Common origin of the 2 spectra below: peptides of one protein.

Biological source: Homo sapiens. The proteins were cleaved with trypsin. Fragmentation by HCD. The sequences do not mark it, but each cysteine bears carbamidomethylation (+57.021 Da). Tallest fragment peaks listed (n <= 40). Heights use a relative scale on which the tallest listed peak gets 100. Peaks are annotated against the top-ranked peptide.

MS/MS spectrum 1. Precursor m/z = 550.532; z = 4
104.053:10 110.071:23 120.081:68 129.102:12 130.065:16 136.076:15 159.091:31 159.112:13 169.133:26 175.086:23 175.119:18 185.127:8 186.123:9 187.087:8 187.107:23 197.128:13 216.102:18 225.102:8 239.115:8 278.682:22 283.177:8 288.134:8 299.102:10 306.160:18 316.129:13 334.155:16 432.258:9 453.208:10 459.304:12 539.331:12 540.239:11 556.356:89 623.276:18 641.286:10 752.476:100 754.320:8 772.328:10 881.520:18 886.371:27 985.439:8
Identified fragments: 175.119 is y(1), 459.304 is y(4), 556.356 is y(5), 278.682 is y(5) 2+, 186.123 is y(5) 3+, 752.476 is y(7), 881.520 is y(8), 453.208 is b(4), 540.239 is b(5), 641.286 is b(6), 772.328 is b(7), 886.371 is b(8), 985.439 is b(9), 539.331 is y(5)-NH3, 432.258 is y(8)-H2O 2+, 623.276 is b(6)-H2O, 754.320 is b(7)-H2O, 187.107 is a(2), 169.133 is internal PV-CO, 197.128 is internal PV, 239.115 is internal TH, 283.177 is internal PGK, 288.134 is internal WE-CO, 306.160 is internal FW-CO, 316.129 is internal WE, 334.155 is internal FW, 104.053 is Imm-M, 110.071 is Imm-H, 120.081 is Imm-F, 159.091 is Imm-W
Top hit: DVTHSTMNVFWEPVPGKVR, probability 0.99

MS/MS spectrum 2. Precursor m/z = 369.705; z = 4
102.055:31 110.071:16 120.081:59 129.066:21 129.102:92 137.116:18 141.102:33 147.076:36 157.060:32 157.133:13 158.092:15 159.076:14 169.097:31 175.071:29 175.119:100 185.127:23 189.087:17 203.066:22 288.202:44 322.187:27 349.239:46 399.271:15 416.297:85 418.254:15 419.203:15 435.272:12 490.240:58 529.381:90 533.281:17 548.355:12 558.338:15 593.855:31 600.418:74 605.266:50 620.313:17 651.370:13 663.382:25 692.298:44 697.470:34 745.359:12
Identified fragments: 175.119 is y(1), 288.202 is y(2), 416.297 is y(3), 529.381 is y(4), 600.418 is y(5), 697.470 is y(6), 349.239 is y(6) 2+, 558.338 is y(9) 2+, 593.855 is y(10) 2+, 651.370 is y(11) 2+, 175.071 is b(2), 158.092 is y(1)-NH3, 399.271 is y(3)-NH3, 157.060 is b(2)-H2O, 147.076 is a(2), 141.102 is internal PA-CO, 157.133 is internal AI-CO, 169.097 is internal PA, 185.127 is internal AI, 203.066 is internal SD, 419.203 is internal FRD, 490.240 is internal DAFR, 120.081 is Imm-F
Top hit: SSDAFRDPAIKLR, probability 0.99

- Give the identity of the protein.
  Collagen alpha-1(XII) chain (COL12A1, Q99715).